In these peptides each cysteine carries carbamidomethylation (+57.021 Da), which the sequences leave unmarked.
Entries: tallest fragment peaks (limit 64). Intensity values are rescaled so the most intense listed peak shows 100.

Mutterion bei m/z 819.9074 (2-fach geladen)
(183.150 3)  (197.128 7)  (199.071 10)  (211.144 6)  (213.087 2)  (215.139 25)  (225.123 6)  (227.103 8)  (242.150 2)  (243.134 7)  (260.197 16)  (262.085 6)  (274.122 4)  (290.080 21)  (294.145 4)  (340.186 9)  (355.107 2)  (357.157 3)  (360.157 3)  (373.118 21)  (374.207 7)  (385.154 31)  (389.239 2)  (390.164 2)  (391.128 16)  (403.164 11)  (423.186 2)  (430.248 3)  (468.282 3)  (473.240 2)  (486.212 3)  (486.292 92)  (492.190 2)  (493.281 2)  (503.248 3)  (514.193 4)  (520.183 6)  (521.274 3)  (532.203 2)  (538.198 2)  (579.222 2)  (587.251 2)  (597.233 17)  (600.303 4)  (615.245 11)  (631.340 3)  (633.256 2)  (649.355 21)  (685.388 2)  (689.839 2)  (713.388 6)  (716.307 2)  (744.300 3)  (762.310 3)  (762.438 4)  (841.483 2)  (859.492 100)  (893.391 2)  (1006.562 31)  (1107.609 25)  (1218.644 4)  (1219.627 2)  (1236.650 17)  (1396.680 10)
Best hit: ELCETFPLYPELK
Confidence: almost certain
Lower-ranked matches: none in contention
Elemental formula: C76H115N15O23S
Calculated monoisotopic mass: 1637.8011 Da
Explained intensity: 87%
Cleavages seen: 10 of 12
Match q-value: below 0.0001
Source protein: Serine hydroxymethyltransferase (glyA, O66776)
Location: 402-414
Neutral mass: 1637.800 Da
Fragment assignments:
- internal PL-CO, 183.15
- internal PL, 211.14
- a2+, 215.14
- b2-H2O+, 225.12
- internal PE, 227.10
- b2+, 243.13
- y2+, 260.20
- internal CE-CO, 262.09
- internal LC, 274.12
- internal CE, 290.08
- internal PEL, 340.19
- internal CET-H2O, 373.12
- internal PLY, 374.21
- b3-H2O+, 385.15
- y3+, 389.24
- internal YPE, 390.16
- internal CET, 391.13
- b3+, 403.16
- y7++, 430.25
- y4-H2O+, 468.28
- y4+, 486.29
- internal LYPE, 503.25
- b4-H2O+, 514.19
- internal FPLY, 521.27
- b4+, 532.20
- internal CETF, 538.20
- internal PLYPE, 600.30
- b5-H2O+, 615.25
- y5-H2O+, 631.34
- b5+, 633.26
- y5+, 649.36
- y11-H2O++, 689.84
- internal PLYPEL, 713.39
- b6-H2O+, 762.31
- y6+, 762.44
- y7-H2O+, 841.48
- y7+, 859.49
- y8+, 1006.56
- y9+, 1107.61
- y10-H2O+, 1218.64
- y10-NH3+, 1219.63
- y10+, 1236.65
- y11+, 1396.68

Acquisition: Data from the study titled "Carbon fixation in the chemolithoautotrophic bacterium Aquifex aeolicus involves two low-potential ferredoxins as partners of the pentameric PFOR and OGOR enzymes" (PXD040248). The sample is from Aquifex aeolicus. Recorded for this sample: strain: VF5; material: cells; medium: SME mineral medium with H2/CO2 and thiosulfate; time: late exponential phase; extract: soluble fraction. Digestion protease: trypsin. Spectra from Q Exactive, fragmentation method HCD.